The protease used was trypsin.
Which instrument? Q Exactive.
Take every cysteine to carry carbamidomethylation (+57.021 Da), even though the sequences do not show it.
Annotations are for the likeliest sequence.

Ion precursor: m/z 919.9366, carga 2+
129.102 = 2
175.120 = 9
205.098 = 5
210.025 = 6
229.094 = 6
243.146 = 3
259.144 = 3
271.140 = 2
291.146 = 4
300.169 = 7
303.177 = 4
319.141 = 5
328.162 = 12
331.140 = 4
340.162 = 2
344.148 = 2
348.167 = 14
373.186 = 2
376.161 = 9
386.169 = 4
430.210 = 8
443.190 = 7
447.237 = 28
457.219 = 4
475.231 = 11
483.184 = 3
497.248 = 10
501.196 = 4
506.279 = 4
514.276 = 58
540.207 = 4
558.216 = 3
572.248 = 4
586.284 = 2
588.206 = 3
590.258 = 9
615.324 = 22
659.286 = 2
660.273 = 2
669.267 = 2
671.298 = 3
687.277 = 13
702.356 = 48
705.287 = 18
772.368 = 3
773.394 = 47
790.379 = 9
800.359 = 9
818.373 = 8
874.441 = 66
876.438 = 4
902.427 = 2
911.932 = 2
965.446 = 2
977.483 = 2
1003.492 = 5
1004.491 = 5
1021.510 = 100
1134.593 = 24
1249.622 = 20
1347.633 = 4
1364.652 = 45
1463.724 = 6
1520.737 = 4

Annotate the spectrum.
y1 = 175.120; y2 = 303.177; y4 = 514.276; y5 = 615.324; y6 = 702.356; y7 = 773.394; y8 = 874.441; y9 = 1021.510; y10 = 1134.593; y11 = 1249.622; y12 = 1364.652; y13 = 1463.724; y14 = 1520.737; b2 = 205.098; b4 = 319.141; b5 = 376.161; b6 = 475.231; b7 = 590.258; b8 = 705.287; b9 = 818.373; b10 = 965.446; y4-NH3 = 497.248; y9-H2O = 1003.492; y9-NH3 = 1004.491; y12-NH3 = 1347.633; b6-H2O = 457.219; b7-H2O = 572.248; b8-H2O = 687.277; b9-H2O = 800.359; a4 = 291.146; a5 = 348.167; a6 = 447.237; a9 = 790.379; internal GGGG = 229.094; internal GGGV = 271.140; internal PNQ = 340.162; internal DDI = 344.148

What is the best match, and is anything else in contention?
FGGGGVDDIFTASTPNQR
Match confidence: 0.99
Alternatives: none found

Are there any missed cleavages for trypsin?
There are none.